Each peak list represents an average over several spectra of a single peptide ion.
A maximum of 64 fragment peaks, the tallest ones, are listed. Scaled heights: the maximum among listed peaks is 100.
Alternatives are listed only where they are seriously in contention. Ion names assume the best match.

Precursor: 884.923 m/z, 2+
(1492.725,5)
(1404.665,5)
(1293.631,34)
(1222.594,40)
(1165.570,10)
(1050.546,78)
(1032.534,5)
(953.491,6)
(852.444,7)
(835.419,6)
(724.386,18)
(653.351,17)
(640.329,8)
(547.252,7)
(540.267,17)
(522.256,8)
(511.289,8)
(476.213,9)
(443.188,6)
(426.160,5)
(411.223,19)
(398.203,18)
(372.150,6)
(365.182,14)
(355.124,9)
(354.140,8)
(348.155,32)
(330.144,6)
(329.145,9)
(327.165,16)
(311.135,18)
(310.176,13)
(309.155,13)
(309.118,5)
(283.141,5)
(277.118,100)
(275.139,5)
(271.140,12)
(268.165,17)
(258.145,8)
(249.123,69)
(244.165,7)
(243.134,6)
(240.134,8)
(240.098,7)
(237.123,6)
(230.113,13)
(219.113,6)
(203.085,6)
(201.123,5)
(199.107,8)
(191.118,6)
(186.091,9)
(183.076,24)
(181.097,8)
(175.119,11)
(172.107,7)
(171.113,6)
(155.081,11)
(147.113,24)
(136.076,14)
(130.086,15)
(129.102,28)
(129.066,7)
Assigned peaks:
| m/z | ion |
|---|---|
| 147.113 | y1 +K |
| 310.176 | y2 +Y |
| 411.223 | y3 +T |
| 540.267 | y4 +E |
| 653.351 | y5 +L |
| 724.386 | y6 +A |
| 852.444 | y7 +Q |
| 953.491 | y8 +T |
| 1050.546 | y9 +P |
| 1165.570 | y10 +D |
| 1222.594 | y11 +G |
| 1293.631 | y12 +A |
| 1492.725 | y14 +AQ |
| 277.118 | b2 +FE |
| 348.155 | b3 +A |
| 476.213 | b4 +Q |
| 547.252 | b5 +A |
| 129.102 | y1-H2O |
| 130.086 | y1-NH3 |
| 522.256 | y4-H2O |
| 835.419 | y7-NH3 |
| 1032.534 | y9-H2O |
| 1404.665 | y13-NH3 |
| 330.144 | b3-H2O |
| 249.123 | a2 |
| 129.066 | AG internal |
| 171.113 | PT-CO internal |
| 181.097 | PT-H2O internal |
| 199.107 | PT internal |
| 230.113 | TQ internal |
| 243.134 | LE internal |
| 271.140 | AQA internal |
| 309.155 | PTQ-H2O internal |
| 311.135 | EAQ-H2O internal |
| 327.165 | PTQ internal |
| 329.145 | EAQ internal |
| 372.150 | QAGD internal |
| 398.203 | PTQA internal |
| 511.289 | PTQAL internal |
| 640.329 | PTQALE internal |
| 136.076 | immonium Y |
Call: FEAQAGDPTQALETYK
Posterior probability: 99%
Modifications: none | Theoretical neutral mass: 1767.8315 Da | Bond coverage: 14 of 15 | From protein: Cellulose synthase operon protein C (bcsC, P37650) | Location: 720-735 | Stretches of unproven order: F1-E2

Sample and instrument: Taxonomy: Escherichia coli. The spectra were recorded with HCD fragmentation.